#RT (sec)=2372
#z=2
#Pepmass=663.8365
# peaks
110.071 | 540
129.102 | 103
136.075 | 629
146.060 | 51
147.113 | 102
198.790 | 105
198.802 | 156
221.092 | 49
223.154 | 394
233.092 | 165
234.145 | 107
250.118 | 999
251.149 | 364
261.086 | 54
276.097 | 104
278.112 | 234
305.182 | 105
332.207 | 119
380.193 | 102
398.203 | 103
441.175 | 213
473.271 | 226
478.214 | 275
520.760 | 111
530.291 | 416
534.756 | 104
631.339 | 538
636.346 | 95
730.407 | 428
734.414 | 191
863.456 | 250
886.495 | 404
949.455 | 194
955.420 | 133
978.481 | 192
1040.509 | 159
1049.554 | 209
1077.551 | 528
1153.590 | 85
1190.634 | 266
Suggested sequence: NYYGVVTGPAASK, probability 99%
Mods: none
Elemental formula: C60H91N15O19
Calculated mass: 1325.6616 Da
Error: -2.3 ppm
Matched intensity: 50%
Backbone bonds with an ion: 9 of 12
Order not fixed by the main ion series: N1-Y2, G4-V5, P9-A10
Peaks accounted for: 250.12 is a2; 136.08 is imm. Y; 631.34 is y7; 730.41 is y8; 530.29 is y6; 886.50 is y10; 278.11 is b2; 473.27 is y5; 441.18 is b3; 1049.55 is y11; 234.15 is y2; 305.18 is y3; 129.10 is y1-H2O; 147.11 is y1; 261.09 is b2-NH3; 221.09 is int YG

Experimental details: The sample under study is from Bos taurus. Experimental condition: strain: TBL20 (BL20 infected with Theileria annulata Hissar); material: extracellular vesicles from culture supernatant; treatment: Theileria annulata infection; time: 12 hours conditioning; medium: RPMI with 20% EV-depleted fetal calf serum; extract: ultracentrifugation EV pellet, tryptic digest. Peptides were produced with trypsin as the protease. Which instrument? Q Exactive.